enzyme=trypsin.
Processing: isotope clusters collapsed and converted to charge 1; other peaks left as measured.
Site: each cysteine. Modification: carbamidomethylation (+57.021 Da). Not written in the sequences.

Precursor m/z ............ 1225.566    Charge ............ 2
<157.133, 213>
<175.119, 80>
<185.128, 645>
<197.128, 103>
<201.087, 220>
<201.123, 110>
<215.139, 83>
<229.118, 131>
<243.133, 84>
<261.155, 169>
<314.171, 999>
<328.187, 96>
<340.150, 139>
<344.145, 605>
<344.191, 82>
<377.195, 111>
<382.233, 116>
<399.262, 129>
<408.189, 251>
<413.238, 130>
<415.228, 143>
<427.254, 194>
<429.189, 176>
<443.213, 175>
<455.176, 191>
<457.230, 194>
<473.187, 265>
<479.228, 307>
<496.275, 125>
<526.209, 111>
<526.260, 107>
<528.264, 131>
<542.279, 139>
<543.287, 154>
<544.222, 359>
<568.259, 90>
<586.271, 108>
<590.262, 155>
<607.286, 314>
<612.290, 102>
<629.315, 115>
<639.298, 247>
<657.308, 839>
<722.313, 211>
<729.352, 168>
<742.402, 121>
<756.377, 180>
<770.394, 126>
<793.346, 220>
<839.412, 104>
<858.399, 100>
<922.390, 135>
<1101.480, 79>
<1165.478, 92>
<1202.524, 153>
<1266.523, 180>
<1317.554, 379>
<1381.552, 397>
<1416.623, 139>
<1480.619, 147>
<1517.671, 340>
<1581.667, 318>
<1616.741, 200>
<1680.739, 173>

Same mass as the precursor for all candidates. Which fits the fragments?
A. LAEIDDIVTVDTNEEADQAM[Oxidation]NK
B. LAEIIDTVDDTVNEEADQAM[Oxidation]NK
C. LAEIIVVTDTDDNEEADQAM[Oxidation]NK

A fits best. Matches among the b and y ions: 19 for A, 12 for B and 11 for C.

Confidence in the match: 99%
Peak labels:
- a2, 157.13
- b2, 185.13
- int AE, 201.09
- int VT, 201.12
- int EI-CO, 215.14
- int ID, 229.12
- int EI, 243.13
- y2, 261.16
- b3, 314.17
- int DIV, 328.19
- int IDD, 344.15
- y3-CH4SO, 344.19
- a4, 399.26
- y3, 408.19
- y4-CH4SO, 415.23
- b4, 427.25
- int DDIV, 443.21
- int IDDI, 457.23
- int EIDD, 473.19
- y4, 479.23
- b5, 542.28
- y5-CH4SO, 543.29
- y5-NH3, 590.26
- y5, 607.29
- a6, 629.32
- b6-H2O, 639.30
- b6, 657.31
- y6, 722.31
- y7-CH4SO, 729.35
- a7, 742.40
- b7, 770.39
- y7, 793.35
- y8-CH4SO, 858.40
- y8, 922.39
- y10-CH4SO, 1101.48
- y10, 1165.48
- y11-CH4SO, 1202.52
- y11, 1266.52
- y12-CH4SO, 1317.55
- y12, 1381.55
- y13-CH4SO, 1416.62
- y13, 1480.62
- y14-CH4SO, 1517.67
- y14, 1581.67
- y15-CH4SO, 1616.74
- y15, 1680.74